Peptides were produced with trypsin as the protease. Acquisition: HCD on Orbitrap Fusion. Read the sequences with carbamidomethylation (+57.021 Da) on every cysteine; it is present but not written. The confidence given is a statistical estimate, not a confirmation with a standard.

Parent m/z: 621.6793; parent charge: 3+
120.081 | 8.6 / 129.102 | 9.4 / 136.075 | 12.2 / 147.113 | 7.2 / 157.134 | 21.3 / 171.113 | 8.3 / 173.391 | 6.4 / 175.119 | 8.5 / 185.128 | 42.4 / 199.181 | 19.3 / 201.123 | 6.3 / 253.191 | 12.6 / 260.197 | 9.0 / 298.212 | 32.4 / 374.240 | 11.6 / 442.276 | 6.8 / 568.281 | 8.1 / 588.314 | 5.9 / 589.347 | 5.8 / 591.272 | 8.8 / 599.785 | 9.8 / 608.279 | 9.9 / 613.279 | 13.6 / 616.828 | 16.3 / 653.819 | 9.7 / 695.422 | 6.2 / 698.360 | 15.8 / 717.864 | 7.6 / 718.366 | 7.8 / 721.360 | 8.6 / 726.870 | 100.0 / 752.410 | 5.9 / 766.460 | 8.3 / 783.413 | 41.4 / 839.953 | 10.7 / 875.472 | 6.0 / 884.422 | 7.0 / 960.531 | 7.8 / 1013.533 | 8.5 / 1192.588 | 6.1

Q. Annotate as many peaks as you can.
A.
ion	m/z
y1 +K	147.113
y2 +L	260.197
y3 +N	374.240
y6 +HAL	695.422
y7 +A	766.460
y11^2	588.314
y12^2 +G	616.828
y13^2 +Y	698.360
y14^2 +G	726.870
y15^2 +I	783.413
y16^2 +I	839.953
y17^2 +A	875.472
b2 +IA	185.128
b3 +I	298.212
y1-H2O	129.102
y14-H2O^2	717.864
a2	157.134
internal IG	171.113
immonium Y	136.075
y14-H2O^2 M+1	718.366

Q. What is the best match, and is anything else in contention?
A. IAIIGYGSQGHAHALNLK (prob. 0.99)

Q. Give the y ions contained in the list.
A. y1, y2, y3, y6, y7, y11, y12, y13, y14, y15, y16 and y17.

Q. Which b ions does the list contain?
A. b2 and b3.

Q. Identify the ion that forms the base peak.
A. The ion observed at m/z 726.870 is y14^2. It represents the last 14 residues (GYGSQGHAHALNLK), charge 2+.